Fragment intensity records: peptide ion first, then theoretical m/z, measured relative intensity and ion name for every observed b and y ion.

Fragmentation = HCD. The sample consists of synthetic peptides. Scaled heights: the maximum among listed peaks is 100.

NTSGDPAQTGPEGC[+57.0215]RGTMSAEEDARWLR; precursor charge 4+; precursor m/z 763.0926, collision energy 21
216.098 54 b2
475.178 23 b5
726.665 15 y19^3+
760.348 15 y20^3+
859.064 100 y23^3+
897.406 15 y24^3+
916.414 46 y25^3+
945.424 92 y26^3+

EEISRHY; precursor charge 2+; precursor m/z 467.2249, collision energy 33
182.081 21 y1
259.092 26 b2
281.640 8 y4^2+
319.140 18 y2
338.182 16 y5^2+
376.688 15 b6^2+
402.704 6 y6^2+
475.241 9 y3
562.273 100 y4
615.310 10 b5
675.357 85 y5
752.369 8 b6
804.400 15 y6

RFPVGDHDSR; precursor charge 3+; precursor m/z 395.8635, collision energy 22
201.118 33 b3^2+
257.622 100 y4^2+
262.151 67 y2
304.177 33 b2
315.136 17 y5^2+
343.646 33 y6^2+
377.178 50 y3
405.206 33 b7^2+
462.720 83 b8^2+
514.237 17 y4
515.241 17 y9^2+
672.346 50 b6
686.285 33 y6

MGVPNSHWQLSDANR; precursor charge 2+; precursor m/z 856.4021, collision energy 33
175.119 24 y1
189.069 29 b2
288.138 8 b3
289.162 4 y2
360.199 56 y3
475.226 9 y4
562.258 27 y5
563.773 17 y9^2+
607.289 7 y10^2+
664.311 10 y11^2+
675.342 32 y6
712.837 100 y12^2+
723.324 6 b7
803.401 48 y7
989.480 69 y8
1037.462 4 b9
1126.539 23 y9
1213.571 20 y10
1327.614 13 y11
1424.667 34 y12

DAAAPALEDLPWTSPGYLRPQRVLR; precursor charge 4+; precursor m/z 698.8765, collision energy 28
175.119 2 y1
187.071 31 b2
258.108 71 b3
329.146 22 b4
384.746 1 y6^2+
452.274 2 y11^3+
514.967 1 y13^3+
609.344 24 y15^3+
647.039 6 y16^3+
677.907 10 y11^2+
685.381 5 y17^3+
721.423 9 y12^2+
728.396 9 y18^3+
766.090 15 y19^3+
771.947 12 y13^2+
789.769 8 y20^3+
822.120 100 y21^3+
845.799 10 y22^3+
864.986 8 y14^2+
869.478 6 y23^3+
913.513 64 y15^2+
970.055 12 y16^2+
1027.568 10 y17^2+
1092.090 7 y18^2+
1148.632 6 y19^2+
1184.150 3 y20^2+

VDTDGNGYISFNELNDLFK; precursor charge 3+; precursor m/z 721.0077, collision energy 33
147.113 38 y1
215.103 37 b2
294.181 47 y2
316.150 8 b3
407.265 26 y3
431.177 9 b4
522.292 19 y4
602.242 10 b6
636.335 64 y5
659.263 38 b7
749.419 82 y6
780.391 7 y13^2+
822.326 28 b8
878.462 47 y7
935.411 8 b9
992.505 100 y8
1139.573 29 y9
1226.605 79 y10
1339.689 17 y11

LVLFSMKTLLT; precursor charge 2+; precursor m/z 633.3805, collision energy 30
120.066 25 y1
213.160 100 b2
233.150 6 y2
326.244 27 b3
473.312 4 b4
560.344 2 b5
575.376 8 y5
691.385 4 b6
706.417 9 y6
793.449 36 y7
819.480 3 b7
920.527 12 b8
940.517 23 y8
1033.611 17 b9
1053.601 22 y9
1146.696 3 b10

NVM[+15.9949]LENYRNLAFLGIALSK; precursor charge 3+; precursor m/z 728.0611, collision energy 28
147.113 3 y1
214.119 26 b2
234.145 8 y2
347.229 5 y3
361.154 20 b3
418.266 8 y4
424.766 1 y8^2+
474.238 4 b4
518.748 2 b8^2+
531.350 3 y5
575.769 11 b9^2+
588.372 29 y6
603.281 3 b5
632.311 14 b10^2+
651.898 4 y12^2+
667.830 10 b11^2+
701.456 14 y7
733.430 8 y13^2+
741.364 4 b12^2+
790.451 16 y14^2+
797.906 1 b13^2+
826.417 4 b14^2+
848.524 25 y8
854.973 32 y15^2+
911.515 48 y16^2+
919.561 16 y9
985.032 100 y17^2+
1146.688 1 y11
1150.531 2 b9
1334.652 2 b11

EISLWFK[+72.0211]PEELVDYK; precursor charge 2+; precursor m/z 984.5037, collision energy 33
147.113 55 y1
243.134 8 b2
310.176 100 y2
330.166 11 b3
425.203 48 y3
524.271 13 y4
637.356 8 y5
766.398 12 y6
895.441 5 y7
992.494 96 y8

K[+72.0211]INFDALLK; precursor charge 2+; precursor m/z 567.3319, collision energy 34
147.113 21 y1
260.197 26 y2
314.207 16 b2
373.281 10 y3
444.318 21 y4
706.413 19 y6
820.456 100 y7
933.540 28 y8

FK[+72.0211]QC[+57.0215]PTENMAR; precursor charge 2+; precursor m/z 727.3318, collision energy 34
175.119 34 y1
348.192 47 b2
476.250 16 b3
489.710 6 y8^2+
491.239 10 y4
640.276 5 b10^2+
818.383 100 y7

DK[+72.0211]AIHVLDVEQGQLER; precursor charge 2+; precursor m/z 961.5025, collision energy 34
175.119 36 y1
316.150 42 b2
387.187 66 b3
417.246 7 y3
500.271 8 b4
637.330 40 b5
711.870 24 y12^2+
730.384 12 y6
736.399 26 b6
849.483 6 b7
859.427 15 y7
903.989 9 y15^2+
958.495 38 y8
964.510 9 b8
1073.522 42 y9
1186.606 100 y10
1285.675 65 y11
1422.734 63 y12
1535.818 11 y13
1606.855 7 y14